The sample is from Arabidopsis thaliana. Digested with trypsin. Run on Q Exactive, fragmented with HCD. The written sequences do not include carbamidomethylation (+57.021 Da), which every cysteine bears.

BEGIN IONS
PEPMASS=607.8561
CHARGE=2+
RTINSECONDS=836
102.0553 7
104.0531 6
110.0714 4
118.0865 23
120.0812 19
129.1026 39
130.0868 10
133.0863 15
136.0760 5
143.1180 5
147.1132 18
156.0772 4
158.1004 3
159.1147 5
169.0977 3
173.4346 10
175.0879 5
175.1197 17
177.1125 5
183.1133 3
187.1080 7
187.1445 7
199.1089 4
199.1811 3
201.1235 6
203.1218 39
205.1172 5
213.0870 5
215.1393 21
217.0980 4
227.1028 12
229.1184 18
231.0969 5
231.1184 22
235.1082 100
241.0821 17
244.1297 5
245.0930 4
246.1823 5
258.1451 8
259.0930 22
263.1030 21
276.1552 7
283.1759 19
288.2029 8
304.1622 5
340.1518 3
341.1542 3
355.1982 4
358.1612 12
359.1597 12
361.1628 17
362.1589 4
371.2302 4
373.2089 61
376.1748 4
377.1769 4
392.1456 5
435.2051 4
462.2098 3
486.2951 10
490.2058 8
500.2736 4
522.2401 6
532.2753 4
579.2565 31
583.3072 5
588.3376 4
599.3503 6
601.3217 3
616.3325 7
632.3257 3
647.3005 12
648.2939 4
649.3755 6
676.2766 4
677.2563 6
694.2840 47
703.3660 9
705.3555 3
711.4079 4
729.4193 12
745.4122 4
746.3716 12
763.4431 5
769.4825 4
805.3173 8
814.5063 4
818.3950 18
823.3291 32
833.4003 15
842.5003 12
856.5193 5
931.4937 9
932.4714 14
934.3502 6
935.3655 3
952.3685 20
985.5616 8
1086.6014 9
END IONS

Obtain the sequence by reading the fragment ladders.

The precursor at m/z 607.8561 with charge 2+ has a neutral mass of 1213.698 Da.

Stepping through the y ions from the C-terminus, beginning from water plus a proton (19.018):
y1 147.1132: +128.0954 = K
y2 276.1552: +129.0420 = E
y3 373.2089: +97.0537 = P
y4 486.2951: +113.0862 = L/I
y(n) 769.4825: +283.1874 = unidentified residues
y(n) 856.5193: +87.0368 = S
y(n) 985.5616: +129.0423 = E
y(n) 1086.6014: +101.0398 = T
Beyond the last y ion, up to the whole peptide (MH+): 128.10 = K

b-ion series, N-terminus onward, starting at 1.007 (a proton):
b(n) 616.3325: +615.3252 = unidentified residues
b(n) 729.4193: +113.0868 = L/I
b(n) 842.5003: +113.0810 = L/I
Subtracting water and the last b ion from MH+: 354.19 = unidentified residues

Joining the ladders at b 616.3325 and y 769.4825: 170.10 = maybe A + V, or G + L/I; order not shown

The steps fix KTES[gap 170.10]LLPEK, where a mass stands for residues that they leave open. L is written for L/I.

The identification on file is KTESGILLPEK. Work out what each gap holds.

170.10 = GI (calculated 170.106)
Total: 1213.692 Da calculated, 1213.698 Da from the precursor.

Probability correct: 99%
Annotation: Imm-E = 102.0553, y1-H2O = 129.1026, y1-NH3 = 130.0868, y1 = 147.1132, y2-H2O = 258.1451, y2 = 276.1552, y3-H2O = 355.1982, y3 = 373.2089, y4 = 486.2951, a6 = 588.3376, precursor-NH3++ = 599.3503, b6 = 616.3325, b7-H2O = 711.4079, b7 = 729.4193, y7 = 769.4825, a8 = 814.5063, b8 = 842.5003, y8 = 856.5193, y9 = 985.5616, y10 = 1086.6014